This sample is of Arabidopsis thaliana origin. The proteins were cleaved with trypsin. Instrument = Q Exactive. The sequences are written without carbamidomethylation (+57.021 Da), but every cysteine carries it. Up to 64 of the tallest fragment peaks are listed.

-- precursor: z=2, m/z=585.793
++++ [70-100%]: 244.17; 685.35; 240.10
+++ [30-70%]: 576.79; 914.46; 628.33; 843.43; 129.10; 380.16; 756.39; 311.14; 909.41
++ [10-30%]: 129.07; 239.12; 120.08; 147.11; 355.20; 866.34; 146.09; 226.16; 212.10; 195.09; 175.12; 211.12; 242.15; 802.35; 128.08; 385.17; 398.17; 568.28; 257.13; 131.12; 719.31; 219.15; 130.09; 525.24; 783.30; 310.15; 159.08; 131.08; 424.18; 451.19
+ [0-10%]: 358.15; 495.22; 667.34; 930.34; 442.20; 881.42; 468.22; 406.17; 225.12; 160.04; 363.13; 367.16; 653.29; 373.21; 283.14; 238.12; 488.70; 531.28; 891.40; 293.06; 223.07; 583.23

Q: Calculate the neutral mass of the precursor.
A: Multiplying (m/z − 1.00728) by 2 gives a neutral mass of 1169.571 Da.

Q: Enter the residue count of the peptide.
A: 12 residues in total.

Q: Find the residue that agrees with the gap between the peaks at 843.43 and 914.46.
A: Spacing 71.03 -> alanine (A), residue mass 71.04.

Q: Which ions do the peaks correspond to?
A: 147.11 y1 +K, 244.17 y2 +P, 373.21 y3 +E, 531.28 y5 +GT, 628.33 y6 +P, 685.35 y7 +G, 756.39 y8 +A, 843.43 y9 +S, 914.46 y10 +A, 257.13 b2 +QQ, 129.10 y1-H2O, 130.09 y1-NH3, 226.16 y2-H2O, 355.20 y3-H2O, 667.34 y7-H2O, 239.12 b2-H2O, 240.10 b2-NH3, 310.15 b3-H2O, 311.14 b3-NH3, 398.17 b4-NH3, 468.22 b5-H2O, 525.24 b6-H2O, 909.41 b10-H2O, 576.79 precursor-H2O 2+, 129.07 int. AG, 131.08 int. AS-CO, 159.08 int. AS, 212.10 int. GPG, 283.14 int. AGPG, 385.17 int. PGTE

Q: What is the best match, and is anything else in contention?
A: QQASAGPGTEPK
Posterior probability: 99%

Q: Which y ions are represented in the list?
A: y1, y2, y3, y5, y6, y7, y8, y9 and y10.

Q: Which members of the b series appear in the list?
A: b2.

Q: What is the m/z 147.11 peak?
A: m/z 147.11: y1, the last residue (K), charge 1+.

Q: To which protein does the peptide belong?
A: Histone acetyltransferase type B catalytic subunit (HAG2, Q9FJT8), residues 5 to 16 (shared; other genes: 2).